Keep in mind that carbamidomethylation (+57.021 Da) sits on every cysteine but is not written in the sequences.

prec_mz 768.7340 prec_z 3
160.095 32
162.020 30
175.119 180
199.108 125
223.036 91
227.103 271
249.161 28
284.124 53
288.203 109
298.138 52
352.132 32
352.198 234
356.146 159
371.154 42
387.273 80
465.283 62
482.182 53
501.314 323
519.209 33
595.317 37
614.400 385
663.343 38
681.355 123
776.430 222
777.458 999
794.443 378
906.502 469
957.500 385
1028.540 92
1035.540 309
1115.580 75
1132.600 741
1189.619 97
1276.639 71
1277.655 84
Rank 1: ITHIESLYASGPEEYLNVLR, near certain
Formula: C104H162N26O33; Monoisotopic mass: 2303.1798 Da; Error: +0.2 ppm; Matched intensity: 94%; Organism: Nitrososphaera viennensis; Residues whose order the peaks leave open: I1-H3, E5-S6
Fragment ions: y6 at 777.458; y9 at 1132.600; y7 at 906.502; y5 at 614.400; b8 at 957.500; b7 at 794.443; y4 at 501.314; y8 at 1035.540; int(PE) at 227.103; b3 at 352.198; b7-H2O at 776.430; y1 at 175.119; int(PEE) at 356.146; int(PE-CO) at 199.108; b6 at 681.355; y2 at 288.203; y10 at 1189.619; b9 at 1028.540; y3 at 387.273; b10 at 1115.580; y11 at 1276.639; b4 at 465.283; int(GPE) at 284.124; int(SGPE) at 371.154; b6-H2O at 663.343; y10²⁺ at 595.317; int(PEEY) at 519.209

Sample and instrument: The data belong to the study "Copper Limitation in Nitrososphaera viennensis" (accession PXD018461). This one is from Nitrososphaera viennensis EN76. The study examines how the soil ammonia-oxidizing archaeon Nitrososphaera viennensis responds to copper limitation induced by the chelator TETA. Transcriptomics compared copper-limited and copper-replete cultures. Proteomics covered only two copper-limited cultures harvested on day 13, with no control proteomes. Sample details: strain: EN76; material: cells; treatment: copper limitation (TETA chelator); time: 13 days; extract: TRIzol protein extract. Proteolysis was carried out with trypsin. Acquisition instrument: Q Exactive Plus. Multiply charged fragments may be listed at their singly charged m/z, since the data were charge-deconvoluted.